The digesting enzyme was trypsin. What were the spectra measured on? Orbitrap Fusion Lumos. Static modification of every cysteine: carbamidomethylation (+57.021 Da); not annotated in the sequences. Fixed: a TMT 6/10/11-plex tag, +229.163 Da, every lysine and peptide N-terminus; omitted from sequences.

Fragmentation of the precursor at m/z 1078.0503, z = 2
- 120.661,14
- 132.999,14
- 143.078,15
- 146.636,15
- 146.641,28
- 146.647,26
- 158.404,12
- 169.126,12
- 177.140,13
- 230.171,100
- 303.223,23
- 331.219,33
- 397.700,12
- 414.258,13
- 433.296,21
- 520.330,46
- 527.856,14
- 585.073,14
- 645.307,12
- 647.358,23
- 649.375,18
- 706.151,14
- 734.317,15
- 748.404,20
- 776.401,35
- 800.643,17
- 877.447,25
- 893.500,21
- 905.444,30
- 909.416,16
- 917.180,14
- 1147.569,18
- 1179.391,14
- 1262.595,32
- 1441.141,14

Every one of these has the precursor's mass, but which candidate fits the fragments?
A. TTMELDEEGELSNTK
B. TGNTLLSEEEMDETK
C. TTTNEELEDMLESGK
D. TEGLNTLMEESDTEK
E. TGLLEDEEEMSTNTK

C, that is, TTTNEELEDMLESGK. Matched b and y ion counts: 1 for A, 1 for B, 10 for C, 1 for D and 1 for E.

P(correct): 0.99
Annotation: 433.296 [y2+], 520.330 [y3+], 649.375 [y4+], 893.500 [y6+], 331.219 [b1+], 647.358 [b4+], 776.401 [b5+], 905.444 [b6+], 1147.569 [b8+], 1262.595 [b9+], 414.258 [b2-H2O+], 303.223 [a1+], 748.404 [a5+], 877.447 [a6+], 230.171 [whole tag]